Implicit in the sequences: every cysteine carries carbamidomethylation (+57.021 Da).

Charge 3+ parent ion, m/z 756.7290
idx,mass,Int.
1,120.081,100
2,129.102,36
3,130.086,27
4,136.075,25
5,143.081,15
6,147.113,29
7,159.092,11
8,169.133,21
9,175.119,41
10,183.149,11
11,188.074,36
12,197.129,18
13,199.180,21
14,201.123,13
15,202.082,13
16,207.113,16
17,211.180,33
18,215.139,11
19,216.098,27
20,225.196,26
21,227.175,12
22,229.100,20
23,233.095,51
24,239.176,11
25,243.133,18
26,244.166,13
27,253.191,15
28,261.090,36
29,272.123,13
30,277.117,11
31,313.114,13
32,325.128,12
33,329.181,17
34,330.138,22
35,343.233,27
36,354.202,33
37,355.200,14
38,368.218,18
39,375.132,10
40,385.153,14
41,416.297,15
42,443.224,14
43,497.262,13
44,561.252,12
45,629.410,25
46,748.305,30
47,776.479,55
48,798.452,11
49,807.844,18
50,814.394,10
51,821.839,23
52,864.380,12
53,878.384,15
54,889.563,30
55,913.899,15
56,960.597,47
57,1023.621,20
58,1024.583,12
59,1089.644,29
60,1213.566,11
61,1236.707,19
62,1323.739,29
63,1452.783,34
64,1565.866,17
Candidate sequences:
1. MENSQLIESFEALFNVIKR	99%
Mods: none
Chemical formula: C101H162N26O31S
Explained intensity: 41%
Backbone bonds with an ion: 13 of 18
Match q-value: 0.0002
Taxon: Treponema denticola
Neutral mass: 2267.165 Da
Fragment ions: 175.12 y1 +R, 416.30 y3 +IK, 629.41 y5 +NV, 776.48 y6 +F, 889.56 y7 +L, 960.60 y8 +A, 1089.64 y9 +E, 1236.71 y10 +F, 1323.74 y11 +S, 1452.78 y12 +E, 1565.87 y13 +I, 261.09 b2 +ME, 375.13 b3 +N, 233.10 a2, 329.18 internal SQL, 330.14 internal NSQ, 443.22 internal NSQL, 120.08 immonium F

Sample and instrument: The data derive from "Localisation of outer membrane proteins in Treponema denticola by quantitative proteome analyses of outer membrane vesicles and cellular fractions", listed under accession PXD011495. organism=Treponema denticola ATCC 35405. Recorded for this sample: strain: ATCC 35405. Proteolysis: trypsin. The peptides were measured on Q Exactive.